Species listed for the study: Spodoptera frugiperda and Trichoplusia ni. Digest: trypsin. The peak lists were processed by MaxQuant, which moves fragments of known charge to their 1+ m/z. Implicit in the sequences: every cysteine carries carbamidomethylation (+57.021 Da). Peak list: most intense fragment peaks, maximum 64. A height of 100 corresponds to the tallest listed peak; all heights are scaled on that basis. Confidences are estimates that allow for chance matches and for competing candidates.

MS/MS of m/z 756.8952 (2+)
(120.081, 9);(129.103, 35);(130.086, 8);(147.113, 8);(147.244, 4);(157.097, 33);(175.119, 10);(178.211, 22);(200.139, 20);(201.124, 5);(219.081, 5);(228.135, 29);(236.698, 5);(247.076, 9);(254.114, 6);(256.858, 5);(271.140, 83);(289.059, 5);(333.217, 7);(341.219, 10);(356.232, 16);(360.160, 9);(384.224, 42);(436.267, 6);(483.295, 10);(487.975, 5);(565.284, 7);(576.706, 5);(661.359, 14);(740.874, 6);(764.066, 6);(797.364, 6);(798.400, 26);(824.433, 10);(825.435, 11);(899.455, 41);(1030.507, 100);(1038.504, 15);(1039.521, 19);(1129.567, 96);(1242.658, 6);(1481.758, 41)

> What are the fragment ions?
147.113: y1 +K, 333.217: y3 +SV, 661.359: y6 +NVD, 798.400: y7 +H, 899.455: y8 +T, 1030.507: y9 +M, 1129.567: y10 +V, 565.284: y10++, 1242.658: y11 +I, 157.097: b1 +[Carbamyl]-I, 271.140: b2 +N, 384.224: b3 +I, 483.295: b4 +V, 130.086: y1-NH3, 254.114: b2-NH3, 129.103: a1, 356.232: a3, 200.139: internal NI-CO, 228.135: internal NI

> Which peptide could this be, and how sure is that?
[Carbamyl]-INIVMTHNVDSVK [probable]

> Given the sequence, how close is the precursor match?
From the calculated m/z, 756.8956, an error of -0.5 ppm follows.

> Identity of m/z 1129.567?
m/z 1129.567 is labelled y10, which refers to the last 10 residues (VMTHNVDSVK), charge 1+.